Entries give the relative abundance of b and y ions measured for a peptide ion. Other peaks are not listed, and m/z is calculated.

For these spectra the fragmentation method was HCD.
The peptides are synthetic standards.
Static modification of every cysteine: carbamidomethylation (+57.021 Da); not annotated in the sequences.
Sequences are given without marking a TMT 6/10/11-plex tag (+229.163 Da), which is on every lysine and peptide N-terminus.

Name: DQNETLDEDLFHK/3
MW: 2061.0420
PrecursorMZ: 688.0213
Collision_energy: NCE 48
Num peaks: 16
257.171 41 y2^2
330.705 3 y3^2
345.197 38 b1
376.276 100 y1
473.256 33 b2
513.335 45 y2
587.299 40 b3
660.403 11 y3
716.341 37 b4
773.487 1 y4
817.389 18 b5
888.514 1 y5
930.473 3 b6
1045.500 7 b7
1174.542 2 b8
1289.569 5 b9

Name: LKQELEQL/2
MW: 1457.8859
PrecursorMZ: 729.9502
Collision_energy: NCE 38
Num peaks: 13
132.102 3 y1
260.160 5 y2
343.254 12 b1
479.310 90 b4^2
535.852 44 b5^2
600.374 100 b6^2
664.403 50 b7^2
700.512 6 b2
828.571 4 b3
957.613 12 b4
1070.697 6 b5
1116.646 7 y7
1199.740 9 b6

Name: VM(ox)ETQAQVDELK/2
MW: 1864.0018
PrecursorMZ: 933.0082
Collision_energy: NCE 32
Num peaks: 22
329.239 67 b1
376.276 78 y1
476.274 11 b2
489.360 50 y2
605.317 17 b3
618.402 100 y3
706.364 11 b4
733.429 44 y4
832.498 33 y5
834.423 17 b5
905.460 17 b6
960.556 28 y6
1031.593 39 y7
1033.519 17 b7
1132.587 11 b8
1159.652 22 y8
1247.614 28 b9
1260.700 33 y9
1376.656 11 b10
1389.742 17 y10
1489.741 11 b11
1536.778 11 y11

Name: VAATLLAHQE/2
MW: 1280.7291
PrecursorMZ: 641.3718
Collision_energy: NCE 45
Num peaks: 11
148.060 3 y1
276.119 5 y2
329.239 30 b1
400.276 28 b2
413.178 11 y3
471.313 39 b3
484.215 2 y4
572.361 100 b4
685.445 89 b5
798.529 39 b6
869.566 13 b7

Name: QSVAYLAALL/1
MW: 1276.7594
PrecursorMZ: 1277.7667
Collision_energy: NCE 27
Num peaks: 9
358.229 10 b1
445.261 8 b2
544.329 27 b3
615.366 39 b4
778.430 55 b5
891.514 78 b6
962.551 84 b7
1033.588 100 b8
1146.672 82 b9

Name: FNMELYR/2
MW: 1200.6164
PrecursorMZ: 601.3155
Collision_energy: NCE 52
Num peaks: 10
175.119 70 y1
338.182 10 y2
377.239 37 b1
451.266 12 y3
491.282 100 b2
580.309 2 y4
622.322 27 b3
711.349 2 y5
751.365 15 b4
825.392 2 y6

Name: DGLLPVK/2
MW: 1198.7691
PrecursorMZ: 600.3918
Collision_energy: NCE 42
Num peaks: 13
343.244 2 y4^2
345.197 31 b1
376.276 52 y1
402.219 37 b2
475.344 9 y2
515.303 85 b3
572.397 100 y3
628.387 53 b4
685.481 13 y4
725.440 4 b5
798.565 1 y5
824.508 4 b6
855.586 8 y6

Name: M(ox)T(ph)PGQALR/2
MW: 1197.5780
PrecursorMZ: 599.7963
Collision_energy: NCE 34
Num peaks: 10
175.119 18 y1
288.203 2 y2
359.240 4 y3
377.206 3 b1
487.299 2 y4
544.320 1 y5
558.220 9 b2
641.373 100 y6
840.352 1 b5
911.390 2 b6

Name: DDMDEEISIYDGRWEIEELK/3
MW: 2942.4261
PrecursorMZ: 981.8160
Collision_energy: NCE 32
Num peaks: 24
345.197 22 b1
376.276 67 y1
460.224 44 b2
489.360 28 y2
591.265 6 b3
618.402 22 y3
694.890 100 y9^2
706.292 50 b4
747.445 22 y4
835.334 17 b5
860.529 17 y5
884.898 6 b13^2
933.994 6 y13^2
964.377 39 b6
989.572 11 y6
1077.461 17 b7
1119.578 11 y16^2
1164.493 22 b8
1175.651 11 y7
1228.044 6 b18^2
1242.612 11 y18^2
1277.577 6 b9
1388.774 6 y9
1555.667 17 b11

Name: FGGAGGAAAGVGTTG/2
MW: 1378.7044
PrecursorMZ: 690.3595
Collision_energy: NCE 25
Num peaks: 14
177.087 29 y2
278.135 8 y3
335.156 13 y4
434.225 7 y5
491.246 20 y6
562.283 23 y7
619.340 6 b5
747.399 41 b7
818.436 48 b8
889.473 71 b9
946.494 100 b10
1045.563 86 b11
1102.584 28 b12
1203.632 10 b13

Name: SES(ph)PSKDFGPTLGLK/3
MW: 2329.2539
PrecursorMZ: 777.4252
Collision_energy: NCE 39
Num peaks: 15
317.202 23 b1
376.276 100 y1
446.245 32 b2
489.360 21 y2
546.381 63 y3
635.310 8 b7^2
659.465 24 y4
760.513 6 y5
767.474 6 y10^2
810.990 5 y11^2
857.566 20 y6
859.516 25 y12^2
914.587 21 y7
1061.656 23 y8
1176.683 6 y9

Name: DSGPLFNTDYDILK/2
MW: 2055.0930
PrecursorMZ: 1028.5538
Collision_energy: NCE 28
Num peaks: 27
345.197 64 b1
376.276 86 y1
432.229 30 b2
489.251 34 b3
489.360 46 y2
586.303 5 b4
602.444 100 y3
699.387 36 b5
717.471 15 y4
784.432 6 y11^2
812.943 3 y12^2
846.456 34 b6
856.459 3 y13^2
880.534 64 y5
960.499 16 b7
995.561 12 y6
1061.547 8 b8
1096.609 15 y7
1176.573 47 b9
1210.652 23 y8
1339.637 4 b10
1357.720 14 y9
1454.664 31 b11
1470.804 1 y10
1624.878 6 y12
1680.832 7 b13
1711.910 5 y13